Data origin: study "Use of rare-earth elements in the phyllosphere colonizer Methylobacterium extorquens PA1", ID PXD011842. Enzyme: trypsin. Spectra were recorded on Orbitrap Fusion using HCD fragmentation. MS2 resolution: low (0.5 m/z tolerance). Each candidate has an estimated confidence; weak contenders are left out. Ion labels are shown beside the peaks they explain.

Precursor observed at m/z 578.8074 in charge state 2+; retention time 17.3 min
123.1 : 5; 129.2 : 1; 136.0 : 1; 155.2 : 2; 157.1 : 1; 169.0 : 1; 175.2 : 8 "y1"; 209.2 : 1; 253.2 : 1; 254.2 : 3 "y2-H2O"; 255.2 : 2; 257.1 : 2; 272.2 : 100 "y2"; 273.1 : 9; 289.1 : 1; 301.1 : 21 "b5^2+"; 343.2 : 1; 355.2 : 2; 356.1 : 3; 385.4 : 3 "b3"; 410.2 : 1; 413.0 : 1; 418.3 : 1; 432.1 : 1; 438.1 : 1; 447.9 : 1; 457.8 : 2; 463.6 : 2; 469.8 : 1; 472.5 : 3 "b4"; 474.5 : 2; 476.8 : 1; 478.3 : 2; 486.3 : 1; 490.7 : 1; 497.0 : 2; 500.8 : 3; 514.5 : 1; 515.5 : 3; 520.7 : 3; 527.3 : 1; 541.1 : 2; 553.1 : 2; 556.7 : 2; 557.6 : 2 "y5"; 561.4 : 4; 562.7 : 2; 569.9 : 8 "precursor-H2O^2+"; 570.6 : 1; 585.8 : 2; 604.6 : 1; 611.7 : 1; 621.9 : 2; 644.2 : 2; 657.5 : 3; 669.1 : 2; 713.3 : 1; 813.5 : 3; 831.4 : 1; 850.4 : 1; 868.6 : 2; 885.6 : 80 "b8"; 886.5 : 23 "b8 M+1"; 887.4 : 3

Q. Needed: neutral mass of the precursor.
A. With 1.00728 as the proton mass, (m/z − 1.00728) × 2 = 1155.600 Da.

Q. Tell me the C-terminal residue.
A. The residue is arginine (R).

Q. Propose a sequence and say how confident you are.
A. LRDSQLGDPR
ID confidence: firm, 99%
Other candidates: none in contention